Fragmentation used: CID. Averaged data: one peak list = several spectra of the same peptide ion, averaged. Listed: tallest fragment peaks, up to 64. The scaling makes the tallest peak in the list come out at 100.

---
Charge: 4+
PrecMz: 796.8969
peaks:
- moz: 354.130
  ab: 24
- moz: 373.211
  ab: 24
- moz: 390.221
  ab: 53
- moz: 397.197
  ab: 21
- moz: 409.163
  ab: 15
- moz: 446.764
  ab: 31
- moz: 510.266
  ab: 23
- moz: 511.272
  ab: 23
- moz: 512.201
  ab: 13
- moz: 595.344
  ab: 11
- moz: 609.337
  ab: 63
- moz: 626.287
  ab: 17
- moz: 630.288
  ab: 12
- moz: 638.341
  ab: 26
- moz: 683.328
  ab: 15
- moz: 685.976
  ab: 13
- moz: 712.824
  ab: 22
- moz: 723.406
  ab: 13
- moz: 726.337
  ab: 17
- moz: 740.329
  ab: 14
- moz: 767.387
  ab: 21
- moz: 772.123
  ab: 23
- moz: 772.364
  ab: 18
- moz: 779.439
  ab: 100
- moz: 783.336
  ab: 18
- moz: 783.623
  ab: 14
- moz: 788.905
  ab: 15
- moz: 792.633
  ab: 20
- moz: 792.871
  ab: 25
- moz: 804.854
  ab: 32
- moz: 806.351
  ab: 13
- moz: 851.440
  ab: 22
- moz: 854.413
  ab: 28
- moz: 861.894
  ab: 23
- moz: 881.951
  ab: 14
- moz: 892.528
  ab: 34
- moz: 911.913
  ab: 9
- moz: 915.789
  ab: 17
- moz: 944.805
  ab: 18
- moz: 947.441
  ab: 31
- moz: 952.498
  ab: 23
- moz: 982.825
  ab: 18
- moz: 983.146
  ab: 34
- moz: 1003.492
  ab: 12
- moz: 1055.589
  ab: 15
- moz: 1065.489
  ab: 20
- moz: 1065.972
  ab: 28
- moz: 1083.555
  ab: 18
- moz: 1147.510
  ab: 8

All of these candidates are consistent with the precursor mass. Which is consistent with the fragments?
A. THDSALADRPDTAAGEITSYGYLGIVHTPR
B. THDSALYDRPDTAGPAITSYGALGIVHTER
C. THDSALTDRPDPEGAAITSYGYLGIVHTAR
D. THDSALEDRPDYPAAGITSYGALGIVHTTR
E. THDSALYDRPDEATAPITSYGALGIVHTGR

A. Looking at matched b and y ions, we get 19 for A, 3 for B, 4 for C, 3 for D and 3 for E.

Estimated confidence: 99%
Peak assignments:
779.439 → y7+
609.337 → y5+
390.221 → y7++
983.146 → y28+++ 13C
892.528 → y8+
804.854 → b16++
446.764 → y8++
638.341 → y11++
792.871 → precursor-NH3++++ 13C
354.130 → b3+
373.211 → y3+
510.266 → y4+
792.633 → precursor-NH3++++
1065.489 → b21++
982.825 → y28+++
788.905 → y14++
409.163 → int. TSYG
1055.589 → y9+
740.329 → b15++
881.951 → y16++
512.201 → b5+
1003.492 → y19++
911.913 → b18++